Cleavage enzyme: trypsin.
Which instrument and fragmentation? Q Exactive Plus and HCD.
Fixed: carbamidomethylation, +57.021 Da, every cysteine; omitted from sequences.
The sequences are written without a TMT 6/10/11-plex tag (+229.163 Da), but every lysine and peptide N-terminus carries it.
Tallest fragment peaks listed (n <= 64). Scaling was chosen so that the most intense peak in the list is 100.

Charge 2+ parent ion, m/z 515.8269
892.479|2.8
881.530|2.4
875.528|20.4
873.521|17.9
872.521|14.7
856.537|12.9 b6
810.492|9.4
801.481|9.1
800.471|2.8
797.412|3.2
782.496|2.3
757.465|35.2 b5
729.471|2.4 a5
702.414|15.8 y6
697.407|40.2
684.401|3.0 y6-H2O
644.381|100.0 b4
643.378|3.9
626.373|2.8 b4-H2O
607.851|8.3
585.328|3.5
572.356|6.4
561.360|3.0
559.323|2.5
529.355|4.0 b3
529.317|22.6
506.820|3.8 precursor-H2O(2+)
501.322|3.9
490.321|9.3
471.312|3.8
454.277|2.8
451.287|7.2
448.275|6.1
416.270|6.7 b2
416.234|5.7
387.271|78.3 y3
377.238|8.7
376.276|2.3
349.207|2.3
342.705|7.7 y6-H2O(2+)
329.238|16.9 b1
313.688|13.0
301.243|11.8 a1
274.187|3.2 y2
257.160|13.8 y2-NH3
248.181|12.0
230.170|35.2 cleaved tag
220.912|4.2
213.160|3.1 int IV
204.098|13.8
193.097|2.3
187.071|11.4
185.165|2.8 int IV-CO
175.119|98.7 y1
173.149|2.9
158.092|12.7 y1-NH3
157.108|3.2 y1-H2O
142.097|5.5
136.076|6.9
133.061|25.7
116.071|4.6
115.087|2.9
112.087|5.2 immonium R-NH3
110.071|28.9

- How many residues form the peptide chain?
  Peptide length = 7 residues.

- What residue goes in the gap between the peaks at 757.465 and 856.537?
  A difference of 99.072 is observed; it matches valine (V), residue mass 99.068.

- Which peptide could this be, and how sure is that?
  VSLDIVR
Estimated confidence: high

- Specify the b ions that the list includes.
  b1, b2, b3, b4, b5 and b6.

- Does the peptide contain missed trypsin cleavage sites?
  None were missed.